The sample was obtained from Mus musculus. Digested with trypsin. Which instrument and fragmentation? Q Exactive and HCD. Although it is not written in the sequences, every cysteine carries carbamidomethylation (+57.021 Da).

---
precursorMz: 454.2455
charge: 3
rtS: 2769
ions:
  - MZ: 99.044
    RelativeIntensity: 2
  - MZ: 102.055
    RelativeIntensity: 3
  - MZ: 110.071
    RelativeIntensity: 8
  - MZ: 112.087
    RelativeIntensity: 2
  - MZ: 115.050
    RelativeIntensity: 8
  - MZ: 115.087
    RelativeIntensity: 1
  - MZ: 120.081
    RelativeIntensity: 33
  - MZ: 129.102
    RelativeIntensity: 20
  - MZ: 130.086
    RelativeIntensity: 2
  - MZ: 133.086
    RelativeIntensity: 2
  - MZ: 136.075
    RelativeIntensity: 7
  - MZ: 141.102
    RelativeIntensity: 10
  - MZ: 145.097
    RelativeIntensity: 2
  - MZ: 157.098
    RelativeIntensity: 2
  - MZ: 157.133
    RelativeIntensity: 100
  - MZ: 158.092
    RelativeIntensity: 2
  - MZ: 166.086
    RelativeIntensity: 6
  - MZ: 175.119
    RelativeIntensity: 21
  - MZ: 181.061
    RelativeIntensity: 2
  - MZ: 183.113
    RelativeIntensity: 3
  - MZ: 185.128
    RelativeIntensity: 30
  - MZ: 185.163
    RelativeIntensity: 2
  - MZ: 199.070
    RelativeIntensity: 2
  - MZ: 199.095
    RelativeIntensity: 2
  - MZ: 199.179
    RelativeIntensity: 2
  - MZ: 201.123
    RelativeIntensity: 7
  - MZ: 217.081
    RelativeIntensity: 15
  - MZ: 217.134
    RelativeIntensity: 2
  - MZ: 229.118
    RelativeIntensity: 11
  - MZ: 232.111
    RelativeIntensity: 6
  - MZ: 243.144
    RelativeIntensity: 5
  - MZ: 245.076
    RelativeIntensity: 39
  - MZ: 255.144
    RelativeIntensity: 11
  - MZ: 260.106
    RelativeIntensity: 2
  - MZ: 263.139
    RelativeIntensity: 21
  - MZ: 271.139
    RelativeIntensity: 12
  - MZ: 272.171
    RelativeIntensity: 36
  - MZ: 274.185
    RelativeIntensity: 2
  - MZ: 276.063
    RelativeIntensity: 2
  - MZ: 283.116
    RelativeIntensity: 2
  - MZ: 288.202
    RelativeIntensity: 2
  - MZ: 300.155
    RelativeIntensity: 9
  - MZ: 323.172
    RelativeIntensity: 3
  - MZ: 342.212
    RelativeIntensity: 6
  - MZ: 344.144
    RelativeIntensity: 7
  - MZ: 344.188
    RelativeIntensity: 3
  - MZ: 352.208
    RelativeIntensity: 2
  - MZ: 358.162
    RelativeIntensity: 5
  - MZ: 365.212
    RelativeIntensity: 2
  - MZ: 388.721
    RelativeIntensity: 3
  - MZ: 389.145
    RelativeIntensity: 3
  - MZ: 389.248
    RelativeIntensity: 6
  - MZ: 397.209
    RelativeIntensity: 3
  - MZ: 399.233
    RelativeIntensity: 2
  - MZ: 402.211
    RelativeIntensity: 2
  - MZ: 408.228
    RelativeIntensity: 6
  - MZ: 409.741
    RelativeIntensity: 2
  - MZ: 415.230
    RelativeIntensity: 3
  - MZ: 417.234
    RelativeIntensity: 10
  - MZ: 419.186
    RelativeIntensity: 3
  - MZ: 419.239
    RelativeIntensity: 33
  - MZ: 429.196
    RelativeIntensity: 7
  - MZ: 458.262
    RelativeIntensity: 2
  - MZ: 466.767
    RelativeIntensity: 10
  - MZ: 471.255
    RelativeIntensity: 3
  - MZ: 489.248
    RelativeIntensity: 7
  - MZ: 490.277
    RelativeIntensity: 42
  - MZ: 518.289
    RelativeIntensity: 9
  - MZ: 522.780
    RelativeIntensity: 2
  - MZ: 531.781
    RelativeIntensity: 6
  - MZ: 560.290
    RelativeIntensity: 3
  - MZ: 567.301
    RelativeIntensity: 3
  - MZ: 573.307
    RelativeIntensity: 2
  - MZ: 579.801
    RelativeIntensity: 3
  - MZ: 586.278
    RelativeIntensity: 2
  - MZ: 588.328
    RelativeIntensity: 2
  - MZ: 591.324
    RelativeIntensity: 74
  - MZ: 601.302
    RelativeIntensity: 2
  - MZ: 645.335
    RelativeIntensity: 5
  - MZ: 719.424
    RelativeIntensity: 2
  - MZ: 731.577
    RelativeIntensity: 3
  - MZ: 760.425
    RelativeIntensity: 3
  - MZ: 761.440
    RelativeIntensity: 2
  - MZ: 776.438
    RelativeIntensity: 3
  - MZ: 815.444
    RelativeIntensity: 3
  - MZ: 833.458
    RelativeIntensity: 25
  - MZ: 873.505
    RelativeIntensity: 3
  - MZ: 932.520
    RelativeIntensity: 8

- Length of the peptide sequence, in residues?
  Residues: 11.

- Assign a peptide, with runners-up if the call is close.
  1. ALDEVK[GG]TAFPR (confident, 99%)

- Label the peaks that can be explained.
  102.06 -> immonium E; 112.09 -> immonium R-17; 120.08 -> immonium F; 157.13 -> a2; 158.09 -> y1-17; 175.12 -> y1; 185.13 -> b2; 201.12 -> internal LD-28; 217.08 -> internal DE-28; 229.12 -> internal LD; 245.08 -> internal DE; 255.14 -> y2-17; 272.17 -> y2; 300.16 -> b3; 342.21 -> internal VK[GG]; 344.14 -> internal DEV; 358.16 -> internal LDE; 402.21 -> y3-17; 408.23 -> y6-18^2; 415.23 -> internal K[GG]TA; 417.23 -> y6^2; 419.24 -> y3; 429.20 -> b4; 466.77 -> y7^2; 471.26 -> internal EVK[GG]; 490.28 -> y4; 522.78 -> y8-17^2; 573.31 -> y5-18; 579.80 -> y9-18^2; 586.28 -> internal DEVK[GG]; 591.32 -> y5; 815.44 -> y6-18; 833.46 -> y6; 932.52 -> y7

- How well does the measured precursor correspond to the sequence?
  A theoretical m/z of 454.2455 puts the error at 0.0 ppm.